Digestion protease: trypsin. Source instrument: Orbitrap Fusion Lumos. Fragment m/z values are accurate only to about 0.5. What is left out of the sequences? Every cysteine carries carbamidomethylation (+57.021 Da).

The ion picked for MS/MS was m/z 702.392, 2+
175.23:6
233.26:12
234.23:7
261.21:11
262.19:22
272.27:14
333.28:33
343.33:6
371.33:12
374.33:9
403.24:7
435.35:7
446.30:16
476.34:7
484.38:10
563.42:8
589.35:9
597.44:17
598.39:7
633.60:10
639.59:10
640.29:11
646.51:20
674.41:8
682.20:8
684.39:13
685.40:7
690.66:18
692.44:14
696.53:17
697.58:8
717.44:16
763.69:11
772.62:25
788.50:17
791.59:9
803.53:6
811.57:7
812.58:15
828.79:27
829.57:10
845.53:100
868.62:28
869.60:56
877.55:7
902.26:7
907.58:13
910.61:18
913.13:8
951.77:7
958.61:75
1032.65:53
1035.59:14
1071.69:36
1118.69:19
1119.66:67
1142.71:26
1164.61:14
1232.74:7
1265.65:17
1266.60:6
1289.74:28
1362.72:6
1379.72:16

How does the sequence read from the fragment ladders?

The neutral mass is 1402.769 Da for the 2+ precursor at m/z 702.392.

Starting from water plus a proton (19.018), the y series reads from the C-terminus:
y1 175.23: +156.21 = R
y2 272.27: +97.04 = P
y3 343.33: +71.06 = A
y5 589.35: +246.02 = a gap that may be D + M, or F + V, or M(+15.99) + V (this step gives no order)
y6 646.51: +57.16 = G
y7 717.44: +70.93 = A
y8 788.50: +71.06 = A
y9 845.53: +57.03 = G
y10 958.61: +113.08 = L/I
y11 1071.69: +113.08 = L/I
y12 1142.71: +71.02 = A
y13 1289.74: +147.03 = F
Delta mass, final y ion to intact peptide (MH+): 114.04 = N

With a proton (1.007) as the starting point, the b ladder from the N-terminus reads:
b2 262.19: +261.18 = a gap that may be C(+57.02) + T, or F + N, or M(+15.99) + N (this step gives no order)
b3 333.28: +71.09 = A
b4 446.30: +113.02 = L/I

These singly charged ions give only part of the sequence: NFALLGAAG{246.02}APR. L = Leu or Ile.

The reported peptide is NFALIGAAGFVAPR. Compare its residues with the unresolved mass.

FV weighs 246.137, for the gap of 246.02.
Whole peptide: calculated 1402.772 Da, measured 1402.769.

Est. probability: 0.99
Identified fragments: 175.23 = y1, 272.27 = y2, 343.33 = y3, 589.35 = y5, 646.51 = y6, 717.44 = y7, 788.50 = y8, 845.53 = y9, 958.61 = y10, 1071.69 = y11, 1142.71 = y12, 1289.74 = y13, 262.19 = b2, 333.28 = b3, 446.30 = b4